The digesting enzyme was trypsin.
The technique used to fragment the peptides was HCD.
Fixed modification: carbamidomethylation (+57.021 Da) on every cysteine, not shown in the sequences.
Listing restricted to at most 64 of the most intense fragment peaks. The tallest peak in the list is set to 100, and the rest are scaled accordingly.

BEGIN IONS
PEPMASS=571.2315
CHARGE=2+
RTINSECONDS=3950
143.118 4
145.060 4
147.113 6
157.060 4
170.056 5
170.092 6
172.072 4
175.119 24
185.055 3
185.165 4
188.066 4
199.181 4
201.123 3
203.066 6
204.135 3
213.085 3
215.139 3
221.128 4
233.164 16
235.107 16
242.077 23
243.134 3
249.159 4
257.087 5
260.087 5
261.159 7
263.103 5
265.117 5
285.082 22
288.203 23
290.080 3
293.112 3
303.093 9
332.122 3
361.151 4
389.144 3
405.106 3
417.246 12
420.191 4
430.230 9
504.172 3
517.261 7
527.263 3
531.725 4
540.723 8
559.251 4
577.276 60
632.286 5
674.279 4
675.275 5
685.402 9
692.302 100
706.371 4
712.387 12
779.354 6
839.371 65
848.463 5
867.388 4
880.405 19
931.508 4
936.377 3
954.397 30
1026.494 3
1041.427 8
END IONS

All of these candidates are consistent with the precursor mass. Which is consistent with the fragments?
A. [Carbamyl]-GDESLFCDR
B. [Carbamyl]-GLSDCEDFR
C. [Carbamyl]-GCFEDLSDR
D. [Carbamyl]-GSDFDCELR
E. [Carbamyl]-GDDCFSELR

D: [Carbamyl]-GSDFDCELR. Count the b and y ions that match: 2 for A, 2 for B, 2 for C, 11 for D and 4 for E.

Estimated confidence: 99%
Peak labels:
y1: 175.119
y2: 288.203
y3: 417.246
y4: 577.276
y5: 692.302
y6: 839.371
y6 2+: 420.191
y7: 954.397
y8: 1041.427
b2: 188.066
b3: 303.093
y5-NH3: 675.275
b2-H2O: 170.056
b3-H2O: 285.082
int. SD-H2O: 185.055
int. SD: 203.066
int. EL-CO: 215.139
int. DF-CO: 235.107
int. EL: 243.134
int. DF: 263.103
int. CE: 290.080
int. DCE: 405.106